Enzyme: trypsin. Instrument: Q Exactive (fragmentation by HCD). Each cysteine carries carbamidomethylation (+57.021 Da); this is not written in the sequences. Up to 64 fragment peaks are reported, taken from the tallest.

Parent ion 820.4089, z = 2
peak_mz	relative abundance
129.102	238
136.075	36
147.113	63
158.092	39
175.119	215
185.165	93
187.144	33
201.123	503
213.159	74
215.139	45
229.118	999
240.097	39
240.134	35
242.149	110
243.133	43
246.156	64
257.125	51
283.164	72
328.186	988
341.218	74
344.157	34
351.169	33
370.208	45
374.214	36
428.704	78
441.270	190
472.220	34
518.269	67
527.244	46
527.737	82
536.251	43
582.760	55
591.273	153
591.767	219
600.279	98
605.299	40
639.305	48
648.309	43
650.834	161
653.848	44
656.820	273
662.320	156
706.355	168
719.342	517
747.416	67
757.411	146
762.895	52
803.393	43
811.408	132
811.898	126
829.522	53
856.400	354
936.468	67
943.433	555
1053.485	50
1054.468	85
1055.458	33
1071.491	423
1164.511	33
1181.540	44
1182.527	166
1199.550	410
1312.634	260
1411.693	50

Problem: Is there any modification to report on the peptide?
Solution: No.

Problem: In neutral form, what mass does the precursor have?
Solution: Result 1638.803 Da; calc: (m/z − 1.00728) × 2.

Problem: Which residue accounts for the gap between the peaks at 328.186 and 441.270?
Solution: Spacing 113.084 -> leucine or isoleucine (L/I), residue mass 113.084.

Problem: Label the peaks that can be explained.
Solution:
229.118 b2
328.186 b3
943.433 y10
719.342 y8
201.123 a2
1071.491 y11
1199.550 y12
856.400 y9
656.820 y13 2+
1312.634 y13
591.767 y12-NH3 2+
175.119 y1
441.270 b4
706.355 y14 2+
1182.527 y12-NH3
662.320 y7
591.273 y12-H2O 2+
811.408 precursor-H2O 2+
811.898 precursor-NH3 2+
242.149 int. IQ
600.279 y12 2+
185.165 int. IV-CO
1054.468 y11-NH3
527.737 y11-NH3 2+
428.704 y9 2+
341.218 int. VIQ
213.159 int. IV
518.269 y5
246.156 y2
762.895 y15 2+
257.125 int. QQ
1411.693 y14
1053.485 y11-H2O
527.244 y11-H2O 2+
370.208 int. IQQ
1181.540 y12-H2O
648.309 y13-NH3 2+
536.251 y11 2+
605.299 y6
158.092 y1-NH3
374.214 y3
472.220 y10 2+
344.157 int. QQS
351.169 y8-H2O 2+

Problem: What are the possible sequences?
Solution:
- DIVIQQSHGGSGSQAR (99%)

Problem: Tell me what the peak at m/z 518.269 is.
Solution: m/z 518.269 is due to y5, that is, the last 5 residues (GSQAR), charge 1+.